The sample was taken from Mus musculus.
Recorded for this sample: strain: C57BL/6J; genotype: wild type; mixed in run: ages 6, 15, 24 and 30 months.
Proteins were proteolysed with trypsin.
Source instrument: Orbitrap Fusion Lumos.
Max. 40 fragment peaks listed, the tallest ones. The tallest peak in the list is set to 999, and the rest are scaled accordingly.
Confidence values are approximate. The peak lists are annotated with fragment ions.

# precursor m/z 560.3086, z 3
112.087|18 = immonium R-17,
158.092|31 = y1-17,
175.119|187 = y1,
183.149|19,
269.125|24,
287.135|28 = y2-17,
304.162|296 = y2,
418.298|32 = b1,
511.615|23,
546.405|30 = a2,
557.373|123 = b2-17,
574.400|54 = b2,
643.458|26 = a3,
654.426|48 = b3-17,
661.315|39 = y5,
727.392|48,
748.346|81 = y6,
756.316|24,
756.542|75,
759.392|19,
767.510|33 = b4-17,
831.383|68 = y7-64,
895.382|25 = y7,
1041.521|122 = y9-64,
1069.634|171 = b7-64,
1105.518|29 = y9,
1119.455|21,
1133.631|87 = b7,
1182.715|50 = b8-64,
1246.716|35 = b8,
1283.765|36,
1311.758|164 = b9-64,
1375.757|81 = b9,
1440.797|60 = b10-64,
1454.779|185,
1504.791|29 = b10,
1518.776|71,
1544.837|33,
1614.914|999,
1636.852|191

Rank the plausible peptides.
{"(+304.21)-LRPLM(+15.99)SDLEER": "99%"}

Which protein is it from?
Laminin subunit gamma-2 (Lamc2, Q61092), residues 1136 to 1146.

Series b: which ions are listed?
b1, b2, b7, b8, b9 and b10.

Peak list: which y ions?
y1, y2, y5, y6, y7 and y9.